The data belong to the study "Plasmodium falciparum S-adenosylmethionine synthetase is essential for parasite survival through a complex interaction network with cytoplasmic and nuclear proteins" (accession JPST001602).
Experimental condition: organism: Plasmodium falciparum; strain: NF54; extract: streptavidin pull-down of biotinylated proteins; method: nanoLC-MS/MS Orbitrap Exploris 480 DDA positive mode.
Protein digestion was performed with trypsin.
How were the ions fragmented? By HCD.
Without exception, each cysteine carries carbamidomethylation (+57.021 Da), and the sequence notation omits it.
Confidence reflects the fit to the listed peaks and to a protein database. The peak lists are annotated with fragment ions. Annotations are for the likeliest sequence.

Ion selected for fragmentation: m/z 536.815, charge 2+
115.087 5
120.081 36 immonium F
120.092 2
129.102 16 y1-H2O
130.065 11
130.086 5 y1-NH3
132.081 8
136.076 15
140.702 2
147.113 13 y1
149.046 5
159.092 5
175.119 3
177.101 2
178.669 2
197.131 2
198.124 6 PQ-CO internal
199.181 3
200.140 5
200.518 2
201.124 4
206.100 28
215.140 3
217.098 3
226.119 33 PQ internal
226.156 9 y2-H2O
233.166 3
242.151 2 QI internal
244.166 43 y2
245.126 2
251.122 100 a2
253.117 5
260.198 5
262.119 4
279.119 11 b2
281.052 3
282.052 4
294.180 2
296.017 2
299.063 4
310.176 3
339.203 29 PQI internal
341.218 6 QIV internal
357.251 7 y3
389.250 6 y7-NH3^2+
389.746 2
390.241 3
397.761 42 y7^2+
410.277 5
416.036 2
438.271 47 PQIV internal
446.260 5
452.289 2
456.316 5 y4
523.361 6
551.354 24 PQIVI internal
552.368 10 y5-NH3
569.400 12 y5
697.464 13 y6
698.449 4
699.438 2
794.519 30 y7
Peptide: MFPQIVIPK - secure
Chemical formula: C52H85N11O11S; Share of listed intensity explained: 74%; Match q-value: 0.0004; Residues whose order the peaks leave open: M1-F2